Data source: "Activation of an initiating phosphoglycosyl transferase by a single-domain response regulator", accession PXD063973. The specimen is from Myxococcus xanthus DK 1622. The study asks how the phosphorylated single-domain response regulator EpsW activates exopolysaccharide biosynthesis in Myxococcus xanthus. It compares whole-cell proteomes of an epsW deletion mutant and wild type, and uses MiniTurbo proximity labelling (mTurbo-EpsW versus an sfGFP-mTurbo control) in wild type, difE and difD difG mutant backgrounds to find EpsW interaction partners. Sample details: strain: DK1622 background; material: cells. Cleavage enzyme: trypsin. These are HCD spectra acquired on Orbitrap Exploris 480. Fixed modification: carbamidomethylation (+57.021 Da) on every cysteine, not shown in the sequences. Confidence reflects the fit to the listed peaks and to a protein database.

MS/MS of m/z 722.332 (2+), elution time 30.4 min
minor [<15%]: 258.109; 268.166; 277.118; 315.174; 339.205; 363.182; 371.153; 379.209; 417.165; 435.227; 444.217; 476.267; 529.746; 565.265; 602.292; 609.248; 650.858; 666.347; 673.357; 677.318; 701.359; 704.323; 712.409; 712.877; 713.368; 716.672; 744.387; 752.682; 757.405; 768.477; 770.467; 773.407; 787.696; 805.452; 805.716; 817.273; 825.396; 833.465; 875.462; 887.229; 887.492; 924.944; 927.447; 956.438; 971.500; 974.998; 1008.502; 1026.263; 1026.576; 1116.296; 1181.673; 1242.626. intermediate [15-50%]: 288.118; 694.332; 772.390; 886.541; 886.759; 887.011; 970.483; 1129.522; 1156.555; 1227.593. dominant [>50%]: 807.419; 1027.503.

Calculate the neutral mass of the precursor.
With 1.00728 as the proton mass, (m/z − 1.00728) × 2 = 1442.649 Da.

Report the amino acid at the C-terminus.
Residue: arginine (R).

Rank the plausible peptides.
* TDAEGYIW(+31.99)LMGR	0.90

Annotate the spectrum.
y_3 363.182
y_4 476.267
y_5 694.332
y_6 807.419
y_7 970.483
y_8 1027.503
y_9 1156.555
y_10 1227.593
b_3 288.118
b_4 417.165
y_5-NH3 677.318
internal AEG 258.109